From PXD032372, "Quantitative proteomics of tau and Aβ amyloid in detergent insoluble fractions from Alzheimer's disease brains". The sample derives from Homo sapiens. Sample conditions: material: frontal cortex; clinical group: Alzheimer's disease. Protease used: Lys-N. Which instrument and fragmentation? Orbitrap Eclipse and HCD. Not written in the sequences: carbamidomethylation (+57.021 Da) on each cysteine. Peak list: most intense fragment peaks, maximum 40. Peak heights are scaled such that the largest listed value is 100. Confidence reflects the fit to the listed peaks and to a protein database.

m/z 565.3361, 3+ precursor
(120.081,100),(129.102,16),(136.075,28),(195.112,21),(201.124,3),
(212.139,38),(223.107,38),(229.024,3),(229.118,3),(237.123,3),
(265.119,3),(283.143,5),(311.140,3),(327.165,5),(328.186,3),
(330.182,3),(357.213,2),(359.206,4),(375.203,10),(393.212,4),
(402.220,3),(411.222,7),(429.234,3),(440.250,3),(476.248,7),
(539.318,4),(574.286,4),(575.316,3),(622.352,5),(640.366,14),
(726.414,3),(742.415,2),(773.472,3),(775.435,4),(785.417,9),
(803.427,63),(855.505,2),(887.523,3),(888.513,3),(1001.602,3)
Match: KLRETLNISGPPLKAG - 60%
Measured neutral mass: 1692.986 Da
Explained peaks:
(120.081,100) ?,(129.102,16) ?,(136.075,28) ?,(195.112,21) ?,(201.124,3) ?,
(212.139,38) ?,(223.107,38) ?,(229.024,3) ?,(229.118,3) ?,(237.123,3) ?,
(265.119,3) ?,(283.143,5) ?,(311.140,3) ?,(327.165,5) ?,(328.186,3) ?,
(330.182,3) ?,(357.213,2) ?,(359.206,4) ?,(375.203,10) ?,(393.212,4) ?,
(402.220,3) ?,(411.222,7) ?,(429.234,3) ?,(440.250,3) ?,(476.248,7) ?,
(539.318,4) ?,(574.286,4) ?,(575.316,3) ?,(622.352,5) y7-NH3+,(640.366,14) ?,
(726.414,3) y8+,(742.415,2) ?,(773.472,3) ?,(775.435,4) ?,(785.417,9) ?,
(803.427,63) ?,(855.505,2) b7+,(887.523,3) ?,(888.513,3) ?,(1001.602,3) ?